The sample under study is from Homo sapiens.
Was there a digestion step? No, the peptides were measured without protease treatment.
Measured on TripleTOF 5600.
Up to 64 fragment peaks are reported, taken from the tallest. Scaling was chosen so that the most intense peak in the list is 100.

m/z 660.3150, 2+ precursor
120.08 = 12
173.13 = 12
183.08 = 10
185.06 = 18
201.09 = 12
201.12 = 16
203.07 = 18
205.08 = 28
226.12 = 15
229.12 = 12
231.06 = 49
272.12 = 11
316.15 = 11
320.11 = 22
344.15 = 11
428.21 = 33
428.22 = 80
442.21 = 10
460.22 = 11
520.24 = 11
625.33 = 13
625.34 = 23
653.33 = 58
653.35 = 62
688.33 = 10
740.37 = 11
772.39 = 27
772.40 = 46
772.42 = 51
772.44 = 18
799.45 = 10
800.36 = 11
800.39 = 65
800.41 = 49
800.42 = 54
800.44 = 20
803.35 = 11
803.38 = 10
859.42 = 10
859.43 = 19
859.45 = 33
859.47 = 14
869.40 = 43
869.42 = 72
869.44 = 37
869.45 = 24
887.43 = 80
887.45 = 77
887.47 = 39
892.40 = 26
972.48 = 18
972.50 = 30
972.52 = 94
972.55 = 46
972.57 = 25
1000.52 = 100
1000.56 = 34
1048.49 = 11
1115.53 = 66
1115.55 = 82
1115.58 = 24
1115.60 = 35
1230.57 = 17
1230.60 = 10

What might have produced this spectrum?
[Acetyl]-SAARPQFSIDDA (prob. 0.99)

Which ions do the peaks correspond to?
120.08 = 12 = imm(F)
173.13 = 12 = ?
183.08 = 10 = b2-H2O
185.06 = 18 = ?
201.09 = 12 = b2
201.12 = 16 = ?
203.07 = 18 = ?
205.08 = 28 = y2
226.12 = 15 = ?
229.12 = 12 = ?
231.06 = 49 = ?
272.12 = 11 = b3
316.15 = 11 = internal SID
320.11 = 22 = y3
344.15 = 11 = internal IDD
428.21 = 33 = ?
428.22 = 80 = b4
442.21 = 10 = ?
460.22 = 11 = internal PQFS
520.24 = 11 = ?
625.33 = 13 = ?
625.34 = 23 = a6
653.33 = 58 = b6
653.35 = 62 = ?
688.33 = 10 = internal PQFSID
740.37 = 11 = ?
772.39 = 27 = ?
772.40 = 46 = ?
772.42 = 51 = ?
772.44 = 18 = ?
799.45 = 10 = ?
800.36 = 11 = ?
800.39 = 65 = ?
800.41 = 49 = b7
800.42 = 54 = ?
800.44 = 20 = ?
803.35 = 11 = ?
803.38 = 10 = ?
859.42 = 10 = ?
859.43 = 19 = a8
859.45 = 33 = ?
859.47 = 14 = ?
869.40 = 43 = ?
869.42 = 72 = b8-H2O
869.44 = 37 = ?
869.45 = 24 = ?
887.43 = 80 = b8
887.45 = 77 = ?
887.47 = 39 = ?
892.40 = 26 = y8
972.48 = 18 = ?
972.50 = 30 = ?
972.52 = 94 = a9
972.55 = 46 = ?
972.57 = 25 = ?
1000.52 = 100 = b9
1000.56 = 34 = ?
1048.49 = 11 = y9
1115.53 = 66 = ?
1115.55 = 82 = b10
1115.58 = 24 = ?
1115.60 = 35 = ?
1230.57 = 17 = b11
1230.60 = 10 = ?

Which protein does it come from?
Transmembrane protein 134 (TMEM134, Q9H6X4), residues 2 to 13.

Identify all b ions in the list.
b2, b3, b4, b6, b7, b8, b9, b10 and b11.

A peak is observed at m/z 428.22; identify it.
m/z 428.22 is identified as b4, representing the first 4 residues (SAAR), charge 1+.

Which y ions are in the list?
y2, y3, y8 and y9.